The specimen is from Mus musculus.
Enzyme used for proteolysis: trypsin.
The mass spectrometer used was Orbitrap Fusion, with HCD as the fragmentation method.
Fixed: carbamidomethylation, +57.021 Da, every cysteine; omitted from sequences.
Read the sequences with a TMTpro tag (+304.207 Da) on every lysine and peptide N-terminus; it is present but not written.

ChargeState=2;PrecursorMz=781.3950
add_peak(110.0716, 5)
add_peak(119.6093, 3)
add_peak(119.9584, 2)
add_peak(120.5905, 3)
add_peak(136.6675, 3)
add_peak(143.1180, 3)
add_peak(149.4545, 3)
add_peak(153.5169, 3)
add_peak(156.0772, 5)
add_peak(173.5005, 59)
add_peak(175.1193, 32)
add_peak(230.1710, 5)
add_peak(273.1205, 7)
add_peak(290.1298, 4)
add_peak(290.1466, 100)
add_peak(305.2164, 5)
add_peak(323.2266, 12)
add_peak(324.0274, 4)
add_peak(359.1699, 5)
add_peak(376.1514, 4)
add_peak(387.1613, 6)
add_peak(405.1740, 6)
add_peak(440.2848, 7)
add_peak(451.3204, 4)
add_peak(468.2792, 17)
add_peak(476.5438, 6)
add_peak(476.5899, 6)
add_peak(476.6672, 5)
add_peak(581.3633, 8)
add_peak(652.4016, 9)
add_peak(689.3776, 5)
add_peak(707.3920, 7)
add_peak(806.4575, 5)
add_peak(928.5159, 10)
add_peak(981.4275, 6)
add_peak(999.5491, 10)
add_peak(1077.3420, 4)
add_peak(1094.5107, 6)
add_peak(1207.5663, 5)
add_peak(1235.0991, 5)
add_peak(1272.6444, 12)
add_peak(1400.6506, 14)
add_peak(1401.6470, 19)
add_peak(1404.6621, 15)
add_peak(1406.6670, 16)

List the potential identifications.
1. YLAEFATGN[Deamidated]DR (prob. 99%)

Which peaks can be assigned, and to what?
y1 175.1193, y2-NH3 273.1205, y2 290.1466, tag ion 305.2164, y3-H2O 387.1613, y3 405.1740, a1 440.2848, b1 468.2792, b2 581.3633, b3 652.4016, b5 928.5159, y9 981.4275, b6 999.5491, y10 1094.5107, b9 1272.6444

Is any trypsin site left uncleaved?
Missed sites: 0.

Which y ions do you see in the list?
y1, y2, y3, y9 and y10.